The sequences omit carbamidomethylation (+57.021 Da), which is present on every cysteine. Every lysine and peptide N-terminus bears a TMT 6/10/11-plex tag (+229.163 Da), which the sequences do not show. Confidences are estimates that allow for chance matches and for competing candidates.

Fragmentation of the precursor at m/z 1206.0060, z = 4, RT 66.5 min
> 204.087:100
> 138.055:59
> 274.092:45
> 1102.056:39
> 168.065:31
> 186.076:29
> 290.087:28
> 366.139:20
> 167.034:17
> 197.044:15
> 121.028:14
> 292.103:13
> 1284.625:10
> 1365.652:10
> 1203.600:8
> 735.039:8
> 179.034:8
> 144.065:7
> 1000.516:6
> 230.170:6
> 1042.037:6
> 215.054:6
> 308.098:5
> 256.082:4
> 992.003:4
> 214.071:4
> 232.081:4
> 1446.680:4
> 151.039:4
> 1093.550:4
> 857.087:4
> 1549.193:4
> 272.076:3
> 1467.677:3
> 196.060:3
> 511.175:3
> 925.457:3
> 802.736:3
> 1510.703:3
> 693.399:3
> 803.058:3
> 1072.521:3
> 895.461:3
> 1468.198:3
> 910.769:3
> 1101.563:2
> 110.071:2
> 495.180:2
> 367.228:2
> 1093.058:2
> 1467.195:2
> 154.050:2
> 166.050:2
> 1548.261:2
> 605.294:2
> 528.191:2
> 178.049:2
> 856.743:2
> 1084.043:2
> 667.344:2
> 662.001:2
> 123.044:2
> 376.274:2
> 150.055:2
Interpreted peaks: 376.27 -> y1 | 367.23 -> b1 | 925.46 -> b6 | 1072.52 -> b7 | 605.29 -> b8^2+ | 1510.70 -> b11 | 138.06 -> HexNAc fragment oxonium | 144.07 -> HexNAc fragment oxonium | 168.07 -> HexNAc-2H2O oxonium | 186.08 -> HexNAc-H2O oxonium | 204.09 -> HexNAc oxonium | 274.09 -> NeuAc-H2O oxonium | 292.10 -> NeuAc oxonium | 366.14 -> HexHexNAc oxonium | 528.19 -> Hex2HexNAc oxonium | 667.34 -> Y0^3+ | 735.04 -> Y1^3+ | 802.74 -> Y2^3+ | 856.74 -> Y3^3+ | 910.77 -> Y4^3+ | 1000.52 -> Y0^2+ | 1102.06 -> Y1^2+ | 1203.60 -> Y2^2+ | 1284.63 -> Y3^2+ | 1365.65 -> Y4^2+ | 1446.68 -> Y5^2+ | 110.07 -> immonium H | 230.17 -> whole tag
Match: HTEQAEFHVSDNK with an N-glycan of about 2821 Da, composition not settled (prob. 90%)
Observed mass: 4819.995 Da

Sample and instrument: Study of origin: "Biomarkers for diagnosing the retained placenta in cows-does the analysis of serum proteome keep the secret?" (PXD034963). Source species: Bos taurus. Sample details: material: serum; time: 12-24 h after calving; mixed groups: retained placenta and physiologic puerperium samples plus pooled internal standard. Proteins were cut into peptides with trypsin. Tandem mass spectra were obtained on Q Exactive.